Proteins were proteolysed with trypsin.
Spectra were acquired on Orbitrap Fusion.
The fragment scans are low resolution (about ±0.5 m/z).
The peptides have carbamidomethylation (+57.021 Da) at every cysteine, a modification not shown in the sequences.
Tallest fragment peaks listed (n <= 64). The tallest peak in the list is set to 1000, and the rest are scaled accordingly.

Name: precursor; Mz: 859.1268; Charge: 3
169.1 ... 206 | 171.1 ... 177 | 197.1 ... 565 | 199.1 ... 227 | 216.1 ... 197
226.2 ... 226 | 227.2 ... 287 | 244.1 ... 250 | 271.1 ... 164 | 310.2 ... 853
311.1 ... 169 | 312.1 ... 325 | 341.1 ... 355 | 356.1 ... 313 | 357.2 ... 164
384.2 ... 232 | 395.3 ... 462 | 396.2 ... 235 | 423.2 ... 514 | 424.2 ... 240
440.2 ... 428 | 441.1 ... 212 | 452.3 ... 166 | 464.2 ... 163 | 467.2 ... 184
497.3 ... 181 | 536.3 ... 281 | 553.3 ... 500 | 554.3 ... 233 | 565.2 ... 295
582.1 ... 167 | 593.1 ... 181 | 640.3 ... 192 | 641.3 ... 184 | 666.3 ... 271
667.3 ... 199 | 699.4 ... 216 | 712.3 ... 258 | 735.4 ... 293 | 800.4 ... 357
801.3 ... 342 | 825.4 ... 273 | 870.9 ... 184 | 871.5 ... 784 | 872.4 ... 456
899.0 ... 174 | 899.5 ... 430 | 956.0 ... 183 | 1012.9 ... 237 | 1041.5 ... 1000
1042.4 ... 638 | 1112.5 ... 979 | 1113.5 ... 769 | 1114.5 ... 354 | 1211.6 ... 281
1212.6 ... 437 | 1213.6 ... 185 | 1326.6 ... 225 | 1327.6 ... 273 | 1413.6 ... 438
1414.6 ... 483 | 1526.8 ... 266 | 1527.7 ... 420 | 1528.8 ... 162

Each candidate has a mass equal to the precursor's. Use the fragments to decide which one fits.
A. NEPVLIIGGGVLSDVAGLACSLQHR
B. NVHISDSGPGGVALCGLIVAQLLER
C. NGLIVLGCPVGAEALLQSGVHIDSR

A, NEPVLIIGGGVLSDVAGLACSLQHR.

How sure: 0.99
Annotated peaks: b3^2 171.1; a2 216.1; b2 244.1; y2 312.1; b3 341.1; y3-17 or b4-17 423.2; y3 or b4 440.2; b5-17 or y4-17 536.3; y4 or b5 553.3; b12^2 582.1; y5 640.3; b6 666.3; y6 800.4; y17^2 870.9; y7 871.5; y7 13C 872.4; y18^2 899.5; y19^2 956.0; y9 1041.5; y9 13C 1042.4; y10 1112.5; y10 13C 1113.5; y11 1211.6; y12 1326.6; y13 1413.6; y13 13C 1414.6; y14 1526.8